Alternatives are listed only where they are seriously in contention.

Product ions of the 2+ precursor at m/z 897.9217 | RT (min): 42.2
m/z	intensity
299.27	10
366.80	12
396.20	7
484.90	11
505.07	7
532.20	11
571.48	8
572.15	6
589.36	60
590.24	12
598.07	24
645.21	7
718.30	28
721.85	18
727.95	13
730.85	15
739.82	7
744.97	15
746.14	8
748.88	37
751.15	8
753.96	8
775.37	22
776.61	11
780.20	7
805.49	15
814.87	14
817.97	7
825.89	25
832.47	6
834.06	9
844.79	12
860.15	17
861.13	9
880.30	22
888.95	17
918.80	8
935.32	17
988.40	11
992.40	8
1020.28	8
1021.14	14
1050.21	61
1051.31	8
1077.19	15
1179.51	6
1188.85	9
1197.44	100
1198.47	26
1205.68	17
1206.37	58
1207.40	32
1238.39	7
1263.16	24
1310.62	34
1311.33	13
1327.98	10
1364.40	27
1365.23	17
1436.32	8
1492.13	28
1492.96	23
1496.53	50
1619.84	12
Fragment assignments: y4+ 532.20 | y5+ 589.36 | y6+ 718.30 | y7+ 775.37 | y8+ 935.32 | y9+ 1050.21 | y10+ 1197.44 | y11+ 1310.62 | y12+ 1496.53 | y12++ 748.88 | y13++ 805.49 | b3+ 299.27 | b5+ 598.07 | b7+ 860.15 | b8+ 1020.28 | b9+ 1077.19 | b10+ 1206.37 | b12+ 1364.40 | y5-NH3+ 572.15 | y10-H2O+ 1179.51 | y12-H2O++ 739.82 | a8+ 992.40 | p-H2O++ 888.95 | y5+ iso1 590.24 | b7+ iso1 861.13 | y9+ iso1 1051.31 | y10+ iso1 1198.47 | b10+ iso1 1207.40 | b12+ iso1 1365.23
Candidate peptides:
1. NAIWLFDC[+57.0215]GEGTQQR (99%)
Mods: carbamidomethylation on C8
Chemical formula: C77H115N23O25S
Theoretical neutral mass: 1793.8155 Da
Error: +7.4 ppm
Bond coverage: 11 of 14
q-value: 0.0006
Source protein: Ribonuclease Z (rnz, A0A2T5IKC1)
Protein positions: 31-45
Observed mass: 1793.829 Da
Order not shown by the fragments: N1-A2, Q13-R15

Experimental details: Source organism: Trichococcus patagoniensis. Cells lysed by French press; 40 µg protein run briefly on SDS gel, Coomassie stained, reduced and carbamidomethylated, cut into 4 slices, in-gel trypsin digestion; nanoLC–LTQ-Orbitrap XL MS/MS. Sample conditions: strain: DSM 18806T; material: cells; treatment: growth at 0 °C; extract: French press lysate, in-gel tryptic digest; fraction: gel slice c. Digestion enzyme: trypsin. Fragmentation used: CID. Fragments were measured at unit resolution, so match them within 0.5 m/z.